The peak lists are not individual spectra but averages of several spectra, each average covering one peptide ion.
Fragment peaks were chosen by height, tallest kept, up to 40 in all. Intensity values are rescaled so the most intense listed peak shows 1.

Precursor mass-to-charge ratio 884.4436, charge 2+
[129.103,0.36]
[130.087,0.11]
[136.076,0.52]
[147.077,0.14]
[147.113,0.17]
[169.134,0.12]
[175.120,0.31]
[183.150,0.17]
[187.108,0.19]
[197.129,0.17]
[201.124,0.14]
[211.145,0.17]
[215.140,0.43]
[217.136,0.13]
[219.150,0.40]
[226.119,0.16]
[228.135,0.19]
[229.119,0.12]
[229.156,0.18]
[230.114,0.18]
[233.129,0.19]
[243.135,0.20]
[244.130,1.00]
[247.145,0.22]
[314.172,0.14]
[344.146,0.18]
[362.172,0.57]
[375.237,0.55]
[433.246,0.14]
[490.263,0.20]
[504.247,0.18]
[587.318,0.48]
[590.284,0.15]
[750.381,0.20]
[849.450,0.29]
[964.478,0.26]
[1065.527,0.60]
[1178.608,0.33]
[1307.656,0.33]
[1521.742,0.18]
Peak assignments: 136.076 = imm(Y) | 175.120 = y1 | 197.129 = IT-H2O internal | 201.124 = SL internal | 215.140 = IT internal | 219.150 = a2 | 229.119 = VE internal | 243.135 = EI internal | 247.145 = b2 | 314.172 = VDV internal | 344.146 = DVE internal | 362.172 = b3 | 375.237 = y3 | 490.263 = y4 | 587.318 = y5 | 590.284 = b5 | 750.381 = y6 | 849.450 = y7 | 964.478 = y8 | 1065.527 = y9 | 1178.608 = y10 | 1307.656 = y11 | 1521.742 = y13
Likeliest peptide: FVDVEITDVYPN[Deamidated]SLR
Estimated probability: 0.99
Mods: deamidation on N12 | Source protein: tRNA-2-methylthio-N(6)-dimethylallyladenosine synthase (miaB, P0AEI1) | Location: 422-436 | Order not fixed by the main ion series: F1-V2, S13-L14

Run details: Sample source (organism): Escherichia coli. Fragmentation = HCD.